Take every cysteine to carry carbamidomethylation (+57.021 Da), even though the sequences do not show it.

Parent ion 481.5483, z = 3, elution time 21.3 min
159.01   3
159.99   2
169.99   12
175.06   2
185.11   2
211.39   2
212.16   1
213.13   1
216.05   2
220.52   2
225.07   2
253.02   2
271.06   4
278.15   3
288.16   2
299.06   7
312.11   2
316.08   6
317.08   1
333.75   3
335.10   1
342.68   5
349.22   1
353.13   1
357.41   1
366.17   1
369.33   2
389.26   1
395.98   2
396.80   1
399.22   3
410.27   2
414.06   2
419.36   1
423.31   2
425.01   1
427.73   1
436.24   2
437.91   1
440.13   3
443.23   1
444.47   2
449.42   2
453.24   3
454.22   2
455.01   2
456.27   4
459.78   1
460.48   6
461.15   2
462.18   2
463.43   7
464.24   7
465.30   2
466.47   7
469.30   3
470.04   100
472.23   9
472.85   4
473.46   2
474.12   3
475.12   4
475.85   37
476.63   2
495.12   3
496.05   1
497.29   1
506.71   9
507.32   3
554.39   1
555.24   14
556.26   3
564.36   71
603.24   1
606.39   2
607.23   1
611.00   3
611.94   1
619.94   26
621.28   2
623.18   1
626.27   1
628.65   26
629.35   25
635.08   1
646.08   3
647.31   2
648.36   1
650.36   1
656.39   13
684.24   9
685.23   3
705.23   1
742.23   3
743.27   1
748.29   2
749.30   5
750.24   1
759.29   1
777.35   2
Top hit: WEDTNIEDQHR
Certainty: almost certain, 99%
Other candidates: n/a
PTMs: none; Formula: C60H87N19O23; Calculated monoisotopic mass: 1441.6222 Da; Precursor error: +0.6 ppm; Explained intensity: 40%; Cleavages seen: 9 of 10; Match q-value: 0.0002
Marked peaks:
- y2, 312.11
- b2, 316.08
- y5(2+), 342.68
- y6(2+), 399.22
- y3, 440.13
- y7(2+), 456.27
- prec-18(3+), 475.85
- y8(2+), 506.71
- y4, 555.24
- y4 13C, 556.26
- y9(2+), 564.36
- y10-18(2+), 619.94
- y10(2+), 628.65
- b5, 646.08
- y5, 684.24
- y5 13C, 685.23

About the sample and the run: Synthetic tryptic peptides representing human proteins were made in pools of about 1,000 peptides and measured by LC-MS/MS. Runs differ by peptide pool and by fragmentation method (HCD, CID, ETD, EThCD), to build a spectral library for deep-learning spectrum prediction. Sample details: run type: standard; material: synthetic tryptic peptide pool. Fragmentation was carried out by CID, with Orbitrap Fusion ETD as the instrument. Fragment masses are of low resolution, good to about 0.5 m/z. Material: synthetic peptides.